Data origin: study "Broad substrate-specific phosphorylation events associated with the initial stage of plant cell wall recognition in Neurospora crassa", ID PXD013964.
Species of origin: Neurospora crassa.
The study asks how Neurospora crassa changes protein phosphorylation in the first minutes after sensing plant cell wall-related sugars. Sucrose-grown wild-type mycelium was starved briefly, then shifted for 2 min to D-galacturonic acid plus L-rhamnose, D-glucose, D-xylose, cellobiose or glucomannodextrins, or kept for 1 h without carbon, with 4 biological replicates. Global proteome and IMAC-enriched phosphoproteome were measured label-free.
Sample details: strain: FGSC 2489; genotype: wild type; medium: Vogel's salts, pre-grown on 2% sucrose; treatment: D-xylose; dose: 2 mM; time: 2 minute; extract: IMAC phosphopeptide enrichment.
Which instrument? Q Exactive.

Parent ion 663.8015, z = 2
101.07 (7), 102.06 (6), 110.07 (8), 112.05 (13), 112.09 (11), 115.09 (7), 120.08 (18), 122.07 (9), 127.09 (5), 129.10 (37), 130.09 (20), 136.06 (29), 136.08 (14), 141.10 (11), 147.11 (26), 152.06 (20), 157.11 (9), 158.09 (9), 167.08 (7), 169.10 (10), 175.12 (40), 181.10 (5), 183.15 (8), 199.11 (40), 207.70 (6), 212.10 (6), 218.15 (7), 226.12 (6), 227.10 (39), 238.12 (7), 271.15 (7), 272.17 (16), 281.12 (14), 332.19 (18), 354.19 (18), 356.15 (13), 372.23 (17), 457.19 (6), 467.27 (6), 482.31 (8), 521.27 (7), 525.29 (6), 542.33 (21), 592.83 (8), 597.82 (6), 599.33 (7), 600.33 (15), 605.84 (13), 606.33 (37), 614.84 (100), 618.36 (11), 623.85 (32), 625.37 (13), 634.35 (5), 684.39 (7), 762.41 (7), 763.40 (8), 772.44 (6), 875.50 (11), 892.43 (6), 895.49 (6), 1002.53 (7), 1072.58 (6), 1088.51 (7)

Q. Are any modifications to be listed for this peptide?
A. Yes, list phosphorylation on T6.

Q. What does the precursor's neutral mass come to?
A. 1325.588 Da, from (m/z − 1.00728) × 2.

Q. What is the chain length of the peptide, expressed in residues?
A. 11 amino acid residues.

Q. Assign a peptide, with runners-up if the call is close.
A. PEETFT[Phospho]PIGQK
Probability: 0.99

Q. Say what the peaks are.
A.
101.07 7 immonium Q
102.06 6 immonium E
110.07 8 ?
112.05 13 ?
112.09 11 ?
115.09 7 ?
120.08 18 immonium F
122.07 9 ?
127.09 5 ?
129.10 37 y1-18
130.09 20 y1-17
136.06 29 ?
136.08 14 ?
141.10 11 ?
147.11 26 y1
152.06 20 ?
157.11 9 ?
158.09 9 ?
167.08 7 ?
169.10 10 ?
175.12 40 ?
181.10 5 ?
183.15 8 ?
199.11 40 a2
207.70 6 ?
212.10 6 ?
218.15 7 ?
226.12 6 ?
227.10 39 b2
238.12 7 ?
271.15 7 ?
272.17 16 ?
281.12 14 ?
332.19 18 y3
354.19 18 ?
356.15 13 b3
372.23 17 ?
457.19 6 b4
467.27 6 ?
482.31 8 ?
521.27 7 ?
525.29 6 ?
542.33 21 y5
592.83 8 ?
597.82 6 ?
599.33 7 ?
600.33 15 ?
605.84 13 ?
606.33 37 ?
614.84 100 ?
618.36 11 ?
623.85 32 ?
625.37 13 y6-98
634.35 5 ?
684.39 7 ?
762.41 7 ?
763.40 8 ?
772.44 6 y7-98
875.50 11 ?
892.43 6 ?
895.49 6 ?
1002.53 7 y9-98
1072.58 6 ?
1088.51 7 ?